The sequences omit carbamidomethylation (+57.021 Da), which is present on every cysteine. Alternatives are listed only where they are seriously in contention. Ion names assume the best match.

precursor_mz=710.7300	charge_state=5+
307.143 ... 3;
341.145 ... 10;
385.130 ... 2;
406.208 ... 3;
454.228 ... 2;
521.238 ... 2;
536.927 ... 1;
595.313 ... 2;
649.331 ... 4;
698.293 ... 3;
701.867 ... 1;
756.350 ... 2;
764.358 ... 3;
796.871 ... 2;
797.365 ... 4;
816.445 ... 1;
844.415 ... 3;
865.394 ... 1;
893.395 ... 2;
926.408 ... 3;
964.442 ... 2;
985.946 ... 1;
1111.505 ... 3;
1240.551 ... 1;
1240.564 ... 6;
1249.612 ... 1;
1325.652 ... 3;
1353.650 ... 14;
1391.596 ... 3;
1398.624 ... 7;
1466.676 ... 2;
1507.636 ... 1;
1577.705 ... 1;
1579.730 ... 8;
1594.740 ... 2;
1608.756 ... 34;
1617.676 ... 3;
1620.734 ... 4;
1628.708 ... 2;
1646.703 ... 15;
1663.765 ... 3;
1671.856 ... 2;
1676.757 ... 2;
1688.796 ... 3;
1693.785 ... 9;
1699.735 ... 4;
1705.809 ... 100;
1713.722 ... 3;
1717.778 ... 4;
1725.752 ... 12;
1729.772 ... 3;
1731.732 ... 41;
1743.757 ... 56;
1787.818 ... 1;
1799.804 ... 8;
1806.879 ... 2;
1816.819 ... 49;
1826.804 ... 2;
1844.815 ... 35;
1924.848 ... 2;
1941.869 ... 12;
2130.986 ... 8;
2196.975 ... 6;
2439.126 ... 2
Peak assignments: 1705.809 [y15+] | 1816.819 [a16+] | 1731.732 [b15+] | 1844.815 [b16+] | 1608.756 [y14+] | 1353.650 [b12+] | 1941.869 [b17+] | 1398.624 [y12+] | 2196.975 [y19+] | 1240.564 [b11+] | 797.365 [b7+] | 649.331 [y5+] | 307.143 [y2+] | 1111.505 [y9+] | 698.293 [b6+] | 926.408 [b8+] | 764.358 [y6+] | 1325.652 [a12+] | 406.208 [y3+] | 1617.676 [b14+] | 844.415 [y15-H2O++] | 1713.722 [b15-H2O+] | 1688.796 [y15-NH3+] | 756.350 [y13++] | 964.442 [y8+] | 595.313 [internal PPLTAD] | 1924.848 [b17-NH3+] | 521.238 [y4+] | 385.130 [b3+] | 1826.804 [b16-H2O+] | 2439.126 [b22+] | 893.395 [y7+] | 536.927 [y14+++]
Potential peptides:
1. SHCIAEVEKDAIPENLPPLTADFAEDKDVCK with a calcium ion in place of two protons (+37.947 Da) (unlocalised) [strong]
Protein match: Albumin (ALB, P02769) | Measured neutral mass: 3548.614 Da

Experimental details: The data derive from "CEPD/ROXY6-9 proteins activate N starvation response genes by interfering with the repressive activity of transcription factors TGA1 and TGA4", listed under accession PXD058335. organism=Arabidopsis thaliana. Experimental condition: strain: Col-0; material: root; treatment: biotin 150 µM, 1 h; extract: streptavidin pull-down of biotinylated proteins. The protease here was trypsin. MS/MS acquired on Q Exactive HF. Processing: isotope clusters collapsed and converted to charge 1; other peaks left as measured.